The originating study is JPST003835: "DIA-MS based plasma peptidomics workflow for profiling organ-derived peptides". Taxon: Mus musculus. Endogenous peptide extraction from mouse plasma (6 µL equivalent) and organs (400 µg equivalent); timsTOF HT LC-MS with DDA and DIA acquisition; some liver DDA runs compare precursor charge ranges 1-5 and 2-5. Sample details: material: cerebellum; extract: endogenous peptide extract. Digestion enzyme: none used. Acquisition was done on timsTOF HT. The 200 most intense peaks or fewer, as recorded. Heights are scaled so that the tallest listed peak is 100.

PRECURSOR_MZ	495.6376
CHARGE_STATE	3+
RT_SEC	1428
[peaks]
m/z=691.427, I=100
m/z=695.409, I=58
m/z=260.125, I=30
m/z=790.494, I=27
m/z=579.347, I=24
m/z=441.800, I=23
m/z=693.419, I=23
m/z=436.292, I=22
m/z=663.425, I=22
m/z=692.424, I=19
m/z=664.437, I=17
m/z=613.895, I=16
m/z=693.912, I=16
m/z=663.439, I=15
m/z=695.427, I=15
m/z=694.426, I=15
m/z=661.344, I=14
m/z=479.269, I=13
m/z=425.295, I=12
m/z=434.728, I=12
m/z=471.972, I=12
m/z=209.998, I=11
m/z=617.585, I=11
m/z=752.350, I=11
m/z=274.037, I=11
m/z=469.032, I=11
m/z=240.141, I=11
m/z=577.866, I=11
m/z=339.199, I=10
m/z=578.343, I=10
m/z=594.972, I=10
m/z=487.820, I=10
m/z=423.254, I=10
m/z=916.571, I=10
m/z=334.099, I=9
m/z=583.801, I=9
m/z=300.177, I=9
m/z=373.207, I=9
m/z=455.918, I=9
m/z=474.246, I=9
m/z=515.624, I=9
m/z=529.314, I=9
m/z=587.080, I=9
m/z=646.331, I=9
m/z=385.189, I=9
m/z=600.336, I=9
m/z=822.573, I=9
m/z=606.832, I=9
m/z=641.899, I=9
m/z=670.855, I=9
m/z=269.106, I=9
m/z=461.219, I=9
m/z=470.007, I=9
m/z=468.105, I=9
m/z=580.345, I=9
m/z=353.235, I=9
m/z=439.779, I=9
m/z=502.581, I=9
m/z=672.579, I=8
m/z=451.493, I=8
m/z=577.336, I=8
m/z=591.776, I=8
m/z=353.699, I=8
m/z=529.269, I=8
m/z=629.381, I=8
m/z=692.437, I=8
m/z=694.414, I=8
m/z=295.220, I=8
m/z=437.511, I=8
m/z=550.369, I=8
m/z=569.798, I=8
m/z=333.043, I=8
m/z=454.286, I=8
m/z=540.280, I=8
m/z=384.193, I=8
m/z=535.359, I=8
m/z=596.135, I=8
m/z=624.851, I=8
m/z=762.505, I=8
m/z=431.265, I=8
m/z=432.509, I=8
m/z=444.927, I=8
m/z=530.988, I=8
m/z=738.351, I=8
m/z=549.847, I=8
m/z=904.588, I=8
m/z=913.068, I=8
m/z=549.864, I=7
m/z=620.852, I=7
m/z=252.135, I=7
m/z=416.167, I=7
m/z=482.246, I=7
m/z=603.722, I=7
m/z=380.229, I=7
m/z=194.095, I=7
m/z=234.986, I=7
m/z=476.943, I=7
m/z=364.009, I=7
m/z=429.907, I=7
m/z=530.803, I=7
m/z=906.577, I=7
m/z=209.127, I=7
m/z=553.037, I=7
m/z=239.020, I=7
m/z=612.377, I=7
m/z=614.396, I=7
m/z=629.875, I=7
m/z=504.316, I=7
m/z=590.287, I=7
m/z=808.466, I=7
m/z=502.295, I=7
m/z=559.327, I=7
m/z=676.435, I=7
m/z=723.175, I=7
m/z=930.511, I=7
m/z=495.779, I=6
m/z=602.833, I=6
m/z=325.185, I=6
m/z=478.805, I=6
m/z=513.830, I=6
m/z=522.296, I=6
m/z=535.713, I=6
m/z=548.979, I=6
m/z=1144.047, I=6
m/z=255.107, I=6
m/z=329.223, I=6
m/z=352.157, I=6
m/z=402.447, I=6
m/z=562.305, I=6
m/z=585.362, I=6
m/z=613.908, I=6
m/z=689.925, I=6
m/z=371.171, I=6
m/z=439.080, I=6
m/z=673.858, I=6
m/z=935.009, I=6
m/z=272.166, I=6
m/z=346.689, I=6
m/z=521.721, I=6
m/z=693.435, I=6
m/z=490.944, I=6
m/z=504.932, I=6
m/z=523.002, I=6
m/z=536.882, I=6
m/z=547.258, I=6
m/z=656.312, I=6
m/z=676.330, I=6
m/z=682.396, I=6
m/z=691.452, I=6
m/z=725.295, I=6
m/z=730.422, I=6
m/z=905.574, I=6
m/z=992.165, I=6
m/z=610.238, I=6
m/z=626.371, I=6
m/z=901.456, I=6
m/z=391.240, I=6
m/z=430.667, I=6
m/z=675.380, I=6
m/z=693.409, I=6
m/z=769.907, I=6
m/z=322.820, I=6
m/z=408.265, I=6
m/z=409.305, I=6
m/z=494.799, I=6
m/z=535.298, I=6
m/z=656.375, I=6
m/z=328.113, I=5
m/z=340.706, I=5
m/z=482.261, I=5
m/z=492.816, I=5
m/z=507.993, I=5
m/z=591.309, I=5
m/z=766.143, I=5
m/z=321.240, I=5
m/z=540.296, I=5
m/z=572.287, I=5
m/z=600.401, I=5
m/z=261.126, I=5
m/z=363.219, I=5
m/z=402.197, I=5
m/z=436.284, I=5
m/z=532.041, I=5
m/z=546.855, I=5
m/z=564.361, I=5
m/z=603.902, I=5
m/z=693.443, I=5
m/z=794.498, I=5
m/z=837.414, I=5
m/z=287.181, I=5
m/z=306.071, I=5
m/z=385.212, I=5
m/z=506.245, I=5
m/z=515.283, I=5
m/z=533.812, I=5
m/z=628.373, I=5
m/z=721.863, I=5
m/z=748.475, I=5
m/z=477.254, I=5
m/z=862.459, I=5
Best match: VPRPQLVPKPIPGS
Match probability: 0.99
Alternatives: -
Modified residues: none
Chemical formula: C69H117N19O17
Precursor error: +2.3 ppm
Backbone bonds with an ion: 7 of 13
Source protein: Tubulin-specific chaperone D (Tbcd, Q8BYA0)
Taxon: Mus musculus
Observed mass: 1483.891 Da
Order not shown by the fragments: P2-R3, P4-Q5, P8-P10, P12-S14
Assignments: 260.125 = y3, 261.126 = y3 M+1, 353.235 = b3, 373.207 = y4, 436.292 = int. PKPI, 454.286 = y9++, 578.343 = b5, 663.425 = int. PQLVPK, 691.427 = b6, 692.424 = b6 M+1, 692.437 = b6 M+1, 693.419 = y13++, 693.435 = b6 M+2, 695.409 = y7, 762.505 = a7, 790.494 = b7